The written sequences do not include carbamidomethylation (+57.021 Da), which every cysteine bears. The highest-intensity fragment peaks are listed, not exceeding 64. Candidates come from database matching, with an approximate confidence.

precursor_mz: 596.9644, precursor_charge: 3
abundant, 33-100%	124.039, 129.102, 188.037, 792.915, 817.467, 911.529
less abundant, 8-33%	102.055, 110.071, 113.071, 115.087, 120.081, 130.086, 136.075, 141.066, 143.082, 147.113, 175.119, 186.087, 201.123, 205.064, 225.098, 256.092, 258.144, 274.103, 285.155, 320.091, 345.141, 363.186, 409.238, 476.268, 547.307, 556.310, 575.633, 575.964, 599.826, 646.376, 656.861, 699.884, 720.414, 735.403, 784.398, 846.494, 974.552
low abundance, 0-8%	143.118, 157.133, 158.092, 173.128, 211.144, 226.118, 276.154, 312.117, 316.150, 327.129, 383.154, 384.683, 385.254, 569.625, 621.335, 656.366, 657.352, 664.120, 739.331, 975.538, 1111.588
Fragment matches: 147.113 is y1+; 276.154 is y2+; 363.186 is y3+; 476.268 is y4+; 547.307 is y5+; 646.376 is y6+; 846.494 is y8+; 974.552 is y9+; 556.310 is y10++; 599.826 is y11++; 656.366 is y12++; 699.884 is y13++; 735.403 is y14++; 792.915 is y15++; 205.064 is b2+; 320.091 is b3+; 129.102 is y1-H2O+; 130.086 is y1-NH3+; 258.144 is y2-H2O+; 784.398 is y15-NH3++; 141.066 is b2-CH4SO+; 256.092 is b3-CH4SO+; 327.129 is b4-CH4SO+; 575.633 is precursor-CH4SO+++; 274.103 is int. DAS; 102.055 is imm. E; 110.071 is imm. H; 575.964 is precursor-CH4SO+++ 13C
Peptide candidates:
* GM(+15.99)DASLSHQSLVALSEK (99%)
Molecular formula: C74H125N21O28S | Explained intensity: 48% | Backbone bonds with an ion: 14 of 16 | Source protein: HAUS augmin-like complex subunit 1 (HAUS1, Q96CS2) | Species: Homo sapiens

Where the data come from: The analysed material came from Homo sapiens. Recorded for this sample: strain: primary erythroid progenitor (CFU-E) cells; material: whole cell lysate; clinical group: healthy donor; treatment: unstimulated, growth factor deprived; method: label-free LC-MS/MS, Q Exactive. The sample was digested using trypsin. Fragmentation method: HCD.